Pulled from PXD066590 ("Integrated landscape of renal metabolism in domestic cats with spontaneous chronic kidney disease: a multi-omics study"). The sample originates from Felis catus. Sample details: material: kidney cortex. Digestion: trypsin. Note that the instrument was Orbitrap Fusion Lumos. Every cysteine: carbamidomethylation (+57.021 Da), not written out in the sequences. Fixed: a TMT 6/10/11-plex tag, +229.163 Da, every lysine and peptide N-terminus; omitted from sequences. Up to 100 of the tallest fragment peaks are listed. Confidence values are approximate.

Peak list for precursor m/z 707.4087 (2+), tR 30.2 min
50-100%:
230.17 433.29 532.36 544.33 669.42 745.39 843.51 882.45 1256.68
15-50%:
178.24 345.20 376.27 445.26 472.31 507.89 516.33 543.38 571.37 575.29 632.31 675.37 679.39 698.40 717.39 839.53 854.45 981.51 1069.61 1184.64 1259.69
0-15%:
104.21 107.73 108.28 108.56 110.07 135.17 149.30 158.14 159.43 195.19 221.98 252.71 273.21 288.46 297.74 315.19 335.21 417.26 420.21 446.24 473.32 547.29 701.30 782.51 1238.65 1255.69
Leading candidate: DTEGLHVGK (0.99)
Modified residues: only the fixed ones
Elemental formula: C56[13C]8H106N14[15N]2O19
Mass error: -0.1 ppm
Bonds covered: 8 of 8
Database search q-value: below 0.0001
Species: Felis catus
Residues whose order the peaks leave open: none
Fragment matches: 376.27 y1, 433.29 y2, 532.36 y3, 669.42 y4, 335.21 y4^2, 782.51 y5, 839.53 y6, 1069.61 y8, 345.20 b1, 446.24 b2, 575.29 b3, 632.31 b4, 745.39 b5, 882.45 b6, 981.51 b7, 547.29 a3, 717.39 a5, 854.45 a6, 698.40 prec-H2O^2, 110.07 Imm-H, 230.17 whole tag